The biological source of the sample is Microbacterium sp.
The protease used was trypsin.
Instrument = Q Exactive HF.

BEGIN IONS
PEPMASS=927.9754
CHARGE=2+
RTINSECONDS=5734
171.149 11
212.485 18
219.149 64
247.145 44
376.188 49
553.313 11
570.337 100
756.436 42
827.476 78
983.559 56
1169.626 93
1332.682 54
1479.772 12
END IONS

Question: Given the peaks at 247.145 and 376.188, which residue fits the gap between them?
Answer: With a residue mass of 129.043, glutamate (E) matches the gap of 129.043.

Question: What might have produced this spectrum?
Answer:
1. FVEFYGEGVASVPLANR (prob. 99%)

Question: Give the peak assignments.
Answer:
- 219.149: a2
- 247.145: b2
- 376.188: b3
- 553.313: y5-17
- 570.337: y5
- 756.436: y7
- 827.476: y8
- 983.559: y10
- 1169.626: y12
- 1332.682: y13
- 1479.772: y14

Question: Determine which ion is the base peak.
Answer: It is y5 at m/z 570.337: the last 5 residues (PLANR), charge 1+.

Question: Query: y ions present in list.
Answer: y5, y7, y8, y10, y12, y13 and y14.